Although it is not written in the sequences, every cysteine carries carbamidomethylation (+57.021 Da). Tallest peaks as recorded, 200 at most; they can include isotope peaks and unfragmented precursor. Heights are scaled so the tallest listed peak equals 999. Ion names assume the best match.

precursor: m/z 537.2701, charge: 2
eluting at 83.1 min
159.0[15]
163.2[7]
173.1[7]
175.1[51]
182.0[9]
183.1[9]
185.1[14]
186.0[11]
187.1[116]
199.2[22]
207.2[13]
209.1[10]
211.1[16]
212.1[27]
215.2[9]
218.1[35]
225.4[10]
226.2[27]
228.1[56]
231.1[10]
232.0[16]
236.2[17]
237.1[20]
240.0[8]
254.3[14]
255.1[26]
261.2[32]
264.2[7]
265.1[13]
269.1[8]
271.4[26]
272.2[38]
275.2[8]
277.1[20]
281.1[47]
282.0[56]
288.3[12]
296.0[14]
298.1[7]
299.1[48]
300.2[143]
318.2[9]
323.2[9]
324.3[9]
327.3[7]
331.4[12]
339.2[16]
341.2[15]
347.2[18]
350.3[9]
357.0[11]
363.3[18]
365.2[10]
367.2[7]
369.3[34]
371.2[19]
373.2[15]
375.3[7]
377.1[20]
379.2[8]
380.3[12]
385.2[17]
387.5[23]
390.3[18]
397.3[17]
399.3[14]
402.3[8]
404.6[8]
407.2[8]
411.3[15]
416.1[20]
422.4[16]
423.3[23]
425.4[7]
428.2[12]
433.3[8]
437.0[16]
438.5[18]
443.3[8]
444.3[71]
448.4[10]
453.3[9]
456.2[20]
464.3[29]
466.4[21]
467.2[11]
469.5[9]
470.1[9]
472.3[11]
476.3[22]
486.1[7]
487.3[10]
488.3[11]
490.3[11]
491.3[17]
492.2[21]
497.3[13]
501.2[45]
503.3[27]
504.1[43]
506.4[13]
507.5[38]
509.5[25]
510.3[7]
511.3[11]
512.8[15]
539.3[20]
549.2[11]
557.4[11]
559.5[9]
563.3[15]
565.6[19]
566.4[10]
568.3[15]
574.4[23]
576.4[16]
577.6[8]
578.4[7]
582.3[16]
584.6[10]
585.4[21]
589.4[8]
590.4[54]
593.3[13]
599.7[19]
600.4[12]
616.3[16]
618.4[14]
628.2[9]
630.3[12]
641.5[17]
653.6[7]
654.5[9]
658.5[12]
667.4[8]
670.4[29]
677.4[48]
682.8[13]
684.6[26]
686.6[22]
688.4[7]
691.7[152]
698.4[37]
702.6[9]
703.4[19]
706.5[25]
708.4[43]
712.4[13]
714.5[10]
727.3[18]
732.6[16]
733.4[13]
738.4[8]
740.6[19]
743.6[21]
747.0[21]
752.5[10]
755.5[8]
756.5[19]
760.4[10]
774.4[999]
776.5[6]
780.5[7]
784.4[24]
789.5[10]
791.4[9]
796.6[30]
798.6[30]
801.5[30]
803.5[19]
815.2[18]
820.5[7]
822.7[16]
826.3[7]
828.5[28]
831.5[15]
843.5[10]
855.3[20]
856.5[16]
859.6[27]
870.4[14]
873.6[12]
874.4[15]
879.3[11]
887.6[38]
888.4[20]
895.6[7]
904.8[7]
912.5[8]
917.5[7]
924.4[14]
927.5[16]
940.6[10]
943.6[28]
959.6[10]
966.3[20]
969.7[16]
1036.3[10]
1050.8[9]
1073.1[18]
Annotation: 218.1 y2 | 590.4 y5 | 677.4 y6 | 774.4 y7 | 887.6 y8 | 187.1 b2 | 300.2 b3 | 272.2 a3 | 369.3 a4
Sequence: GELPSGWEAK
Estimated confidence: secure, 99%
PTMs: none; Molecular formula: C48H72N12O16; Mass error: +6.3 ppm; Explained intensity: 32%; Backbone bonds with an ion: 5 of 9; Residues whose order the peaks leave open: G1-E2, G6-E8, A9-K10

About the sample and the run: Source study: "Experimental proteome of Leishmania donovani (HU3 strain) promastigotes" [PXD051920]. Biological source: Leishmania donovani. The digesting enzyme was trypsin. MS instrument: LTQ Orbitrap Velos. MS2 resolution: low (0.5 m/z tolerance).